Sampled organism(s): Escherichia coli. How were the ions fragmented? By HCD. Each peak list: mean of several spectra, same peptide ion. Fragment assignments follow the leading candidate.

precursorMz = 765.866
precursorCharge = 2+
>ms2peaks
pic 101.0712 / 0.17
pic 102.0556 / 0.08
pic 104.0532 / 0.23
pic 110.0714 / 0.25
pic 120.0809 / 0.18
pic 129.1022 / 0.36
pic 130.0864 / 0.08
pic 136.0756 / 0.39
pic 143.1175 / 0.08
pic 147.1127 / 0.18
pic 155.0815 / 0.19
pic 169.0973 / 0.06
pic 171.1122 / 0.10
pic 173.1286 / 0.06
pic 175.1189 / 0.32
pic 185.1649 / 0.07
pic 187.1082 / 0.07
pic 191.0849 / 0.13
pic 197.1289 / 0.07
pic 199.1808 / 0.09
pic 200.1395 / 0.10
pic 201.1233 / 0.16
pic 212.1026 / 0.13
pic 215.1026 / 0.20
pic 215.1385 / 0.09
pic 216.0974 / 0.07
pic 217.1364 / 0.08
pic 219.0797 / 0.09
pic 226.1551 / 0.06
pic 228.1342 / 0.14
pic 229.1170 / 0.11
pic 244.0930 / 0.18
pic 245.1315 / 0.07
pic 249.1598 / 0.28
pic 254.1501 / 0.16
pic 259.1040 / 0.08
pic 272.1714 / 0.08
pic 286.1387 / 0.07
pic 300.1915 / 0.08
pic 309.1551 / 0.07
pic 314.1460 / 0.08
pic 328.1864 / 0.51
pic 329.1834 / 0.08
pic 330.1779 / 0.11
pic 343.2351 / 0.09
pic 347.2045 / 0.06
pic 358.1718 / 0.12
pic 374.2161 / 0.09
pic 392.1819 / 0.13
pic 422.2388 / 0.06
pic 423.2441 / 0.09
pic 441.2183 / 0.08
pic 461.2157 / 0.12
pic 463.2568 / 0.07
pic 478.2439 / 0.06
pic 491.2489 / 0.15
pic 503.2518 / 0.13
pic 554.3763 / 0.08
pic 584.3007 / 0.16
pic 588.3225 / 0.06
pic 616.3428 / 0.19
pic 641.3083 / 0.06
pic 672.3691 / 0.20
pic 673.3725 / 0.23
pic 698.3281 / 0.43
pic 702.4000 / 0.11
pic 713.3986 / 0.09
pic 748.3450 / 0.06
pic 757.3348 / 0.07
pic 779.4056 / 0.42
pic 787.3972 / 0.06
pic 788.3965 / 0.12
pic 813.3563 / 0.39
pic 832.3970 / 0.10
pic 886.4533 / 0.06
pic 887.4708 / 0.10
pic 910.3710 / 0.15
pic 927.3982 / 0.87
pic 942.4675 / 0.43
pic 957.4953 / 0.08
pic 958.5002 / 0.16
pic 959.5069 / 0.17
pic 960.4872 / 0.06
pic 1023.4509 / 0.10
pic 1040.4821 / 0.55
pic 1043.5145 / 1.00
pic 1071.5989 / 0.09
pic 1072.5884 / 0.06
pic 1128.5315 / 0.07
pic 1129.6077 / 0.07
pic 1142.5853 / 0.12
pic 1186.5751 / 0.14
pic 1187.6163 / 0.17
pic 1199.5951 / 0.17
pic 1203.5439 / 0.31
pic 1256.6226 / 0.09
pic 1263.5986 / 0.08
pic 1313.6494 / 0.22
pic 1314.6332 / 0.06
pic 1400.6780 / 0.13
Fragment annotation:
y8 927.3982
y9 1040.4821
b3 328.1864
y6 698.3281
y7 813.3563
immonium Y 136.0756
y1 175.1189
y10 1203.5439
immonium M 104.0532
b2 215.1026
y8-NH3 910.3710
b4 491.2489
int. DIY 392.1819
y4-NH3 461.2157
y3-NH3 330.1779
y9-NH3 1023.4509
a3 300.1915
a4 463.2568
a2 187.1082
y4 478.2439
y3 347.2045
y5 641.3083
Proposed peptide: VDIYLNN[+0.9840]GYMATR (99%)
Monoisotopic mass: 1529.7184 Da
Matched intensity: 34%
Bond coverage: 10 of 12
Organism: Escherichia coli
Residues whose order the peaks leave open: V1-D2, A11-T12